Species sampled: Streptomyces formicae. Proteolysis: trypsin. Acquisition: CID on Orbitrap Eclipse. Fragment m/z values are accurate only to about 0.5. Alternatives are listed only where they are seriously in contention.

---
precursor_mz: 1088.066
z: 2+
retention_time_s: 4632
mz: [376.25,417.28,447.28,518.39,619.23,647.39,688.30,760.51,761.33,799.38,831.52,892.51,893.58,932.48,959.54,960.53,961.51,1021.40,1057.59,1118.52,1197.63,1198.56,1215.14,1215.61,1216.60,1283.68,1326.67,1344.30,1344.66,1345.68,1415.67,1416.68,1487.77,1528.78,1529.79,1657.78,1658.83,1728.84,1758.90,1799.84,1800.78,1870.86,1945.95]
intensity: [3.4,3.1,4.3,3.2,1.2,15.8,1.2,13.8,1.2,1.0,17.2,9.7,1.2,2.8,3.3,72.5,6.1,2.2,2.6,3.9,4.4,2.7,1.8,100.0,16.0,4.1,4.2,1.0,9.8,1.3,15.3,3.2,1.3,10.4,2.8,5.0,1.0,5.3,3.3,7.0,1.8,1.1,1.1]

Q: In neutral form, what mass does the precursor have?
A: 2174.117 Da; that is (m/z − 1.00728) times 2.

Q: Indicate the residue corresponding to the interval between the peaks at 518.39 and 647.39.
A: gap=129.00; residue=glutamate (E); residue mass=129.04

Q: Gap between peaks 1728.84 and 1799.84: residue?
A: Measured gap 71.00 versus residue mass 71.04: a match to alanine (A).

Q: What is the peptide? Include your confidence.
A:
1. (tmtpro)-AAAEIAEPPEGFGVDELR, probability 99%

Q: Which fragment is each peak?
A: y3 417.28, y6 688.30, y8 892.51, y9 1021.40, y10 1118.52, y11 1215.61, y12 1344.66, y13 1415.67, y14 1528.78, y15 1657.78, y16 1728.84, y17 1799.84, b1 376.25, b2 447.28, b3 518.39, b4 647.39, b5 760.51, b6 831.52, b7 960.53, b8 1057.59, b10 1283.68, b12 1487.77, b15 1758.90, y11-H2O 1197.63, y12-H2O 1326.67, a7 932.48, b5 iso1 761.33, y8 iso1 893.58, b7 iso1 961.51, y11 iso1 1216.60, y12 iso1 1345.68, y13 iso1 1416.68, y14 iso1 1529.79, y15 iso1 1658.83, y17 iso1 1800.78

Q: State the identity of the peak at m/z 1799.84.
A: m/z 1799.84 is due to y17, that is, the last 17 residues (AAEIAEPPEGFGVDELR), charge 1+.